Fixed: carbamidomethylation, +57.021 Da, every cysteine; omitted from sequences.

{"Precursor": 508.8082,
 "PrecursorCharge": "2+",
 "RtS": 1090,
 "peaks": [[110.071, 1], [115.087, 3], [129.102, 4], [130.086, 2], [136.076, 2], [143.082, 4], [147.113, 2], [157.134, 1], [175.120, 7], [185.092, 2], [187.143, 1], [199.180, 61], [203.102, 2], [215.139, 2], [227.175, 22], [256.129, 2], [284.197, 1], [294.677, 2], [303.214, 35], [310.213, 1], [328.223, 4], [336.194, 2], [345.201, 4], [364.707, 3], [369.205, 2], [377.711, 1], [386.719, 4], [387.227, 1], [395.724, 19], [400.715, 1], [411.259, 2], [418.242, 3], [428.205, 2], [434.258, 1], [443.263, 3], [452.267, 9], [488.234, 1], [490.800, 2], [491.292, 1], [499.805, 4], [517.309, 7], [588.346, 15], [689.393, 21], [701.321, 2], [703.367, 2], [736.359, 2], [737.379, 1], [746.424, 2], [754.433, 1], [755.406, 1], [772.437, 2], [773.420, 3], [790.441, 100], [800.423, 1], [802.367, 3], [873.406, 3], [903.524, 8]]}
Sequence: IITTAVDKR
P(correct): 99%
Chemical formula: C44H81N13O14
Mass error: -0.7 ppm
Matched intensity: 87%
Backbone bonds with an ion: 8 of 8
Measured neutral mass: 1015.602 Da
Stretches of unproven order: none
Ion assignments: 175.12 -> y_1, 185.09 -> int TT-H2O, 187.14 -> int IT-CO, 199.18 -> a_2, 203.10 -> int TT, 215.14 -> int IT, 227.18 -> b_2, 294.68 -> y_5++, 303.21 -> y_2, 310.21 -> b_3-H2O, 328.22 -> b_3, 336.19 -> y_6-H2O++, 345.20 -> y_6++, 386.72 -> y_7-H2O++, 387.23 -> int ITTA, 395.72 -> y_7++, 411.26 -> b_4-H2O, 418.24 -> y_3, 443.26 -> y_8-H2O++, 452.27 -> y_8++, 499.81 -> parent-H2O++, 517.31 -> y_4, 588.35 -> y_5, 689.39 -> y_6, 772.44 -> y_7-H2O, 773.42 -> y_7-NH3, 790.44 -> y_7, 903.52 -> y_8

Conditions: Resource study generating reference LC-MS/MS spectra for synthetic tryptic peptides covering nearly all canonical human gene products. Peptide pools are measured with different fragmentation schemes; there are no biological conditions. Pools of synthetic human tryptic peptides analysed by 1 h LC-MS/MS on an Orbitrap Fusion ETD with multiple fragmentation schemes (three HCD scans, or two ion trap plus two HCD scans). Sample details: run type: standard. Fragmented using HCD. Sample: chemically synthesised peptides.